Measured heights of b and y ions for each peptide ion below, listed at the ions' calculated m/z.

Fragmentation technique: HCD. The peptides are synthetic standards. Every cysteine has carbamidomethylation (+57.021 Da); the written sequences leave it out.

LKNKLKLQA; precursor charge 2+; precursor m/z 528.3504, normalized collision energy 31
218.114  250 (y2)
242.186  360 (b2)
356.229  340 (b3)
407.761  140 (y7(2+))
459.293  280 (y4)
471.808  570 (y8(2+))
483.827  370 (b8(2+))
484.324  490 (b4)
572.377  290 (y5)
597.408  330 (b5)
700.472  400 (y6)
814.515  1000 (y7)
838.587  150 (b7)

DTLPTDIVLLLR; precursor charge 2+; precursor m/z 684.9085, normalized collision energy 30
175.119  40 (y1)
217.082  160 (b2)
288.203  40 (y2)
330.166  20 (b3)
401.287  50 (y3)
427.219  60 (b4)
514.371  100 (y4)
520.329  700 (y9(2+))
576.871  100 (y10(2+))
613.440  150 (y5)
726.524  90 (y6)
841.551  170 (y7)
942.598  180 (y8)
1039.651  1000 (y9)
1152.735  30 (y10)

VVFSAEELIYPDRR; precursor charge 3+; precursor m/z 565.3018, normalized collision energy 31
175.119  30 (y1)
199.144  160 (b2)
331.220  140 (y2)
466.769  20 (y7(2+))
531.291  30 (y8(2+))
543.300  20 (y4)
595.812  40 (y9(2+))
631.330  100 (y10(2+))
674.846  260 (y11(2+))
706.363  10 (y5)
748.381  1000 (y12(2+))
797.915  110 (y13(2+))

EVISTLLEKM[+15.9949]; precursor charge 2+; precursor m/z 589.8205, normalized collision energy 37
166.053  740 (y1)
229.118  1000 (b2)
294.148  950 (y2)
423.191  400 (y3)
525.299  120 (y9(2+))
536.275  580 (y4)
649.359  330 (y5)
750.407  280 (y6)
837.439  520 (y7)
950.523  180 (y8)

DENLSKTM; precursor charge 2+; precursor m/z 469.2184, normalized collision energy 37
150.058  420 (y1)
245.077  1000 (b2)
251.106  400 (y2)
359.120  390 (b3)
379.201  400 (y3)
466.233  520 (y4)
472.204  60 (b4)
559.236  10 (b5)
579.317  150 (y5)
693.360  120 (y6)
788.378  40 (b7)

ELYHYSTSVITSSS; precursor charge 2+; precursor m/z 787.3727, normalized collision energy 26
106.050  50 (y1)
193.082  500 (y2)
243.134  40 (b2)
280.114  320 (y3)
381.162  480 (y4)
491.219  100 (b8(2+))
494.246  220 (y5)
540.753  320 (b9(2+))
543.256  90 (b4)
593.314  30 (y6)
597.295  490 (b10(2+))
647.819  620 (b11(2+))
680.346  30 (y7)
706.320  160 (b5)
734.851  30 (b13(2+))
793.352  90 (b6)
894.399  120 (b7)
981.431  300 (b8)
1080.500  950 (b9)
1193.584  1000 (b10)
1294.631  210 (b11)
1381.663  50 (b12)

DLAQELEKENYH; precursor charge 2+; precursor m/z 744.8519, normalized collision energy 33
156.077  1000 (y1)
229.118  500 (b2)
300.155  190 (b3)
319.140  120 (y2)
428.214  80 (b4)
433.183  90 (y3)
466.727  20 (y7(2+))
531.249  80 (y8(2+))
557.257  100 (b5)
562.226  80 (y4)
595.278  50 (y9(2+))
630.796  150 (y10(2+))
670.341  40 (b6)
687.338  40 (y11(2+))
690.321  130 (y5)
799.383  10 (b7)
819.363  100 (y6)
932.447  110 (y7)
1056.521  30 (b9)
1061.490  100 (y8)
1170.564  30 (b10)
1189.548  20 (y9)
1260.585  30 (y10)
1333.627  20 (b11)

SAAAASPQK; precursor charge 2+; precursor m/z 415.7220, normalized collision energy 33
147.113  590 (y1)
159.076  990 (b2)
230.114  360 (b3)
275.171  100 (y2)
301.151  80 (b4)
372.224  1000 (y3)
459.256  310 (y4)
530.293  380 (y5)
601.330  450 (y6)
672.367  790 (y7)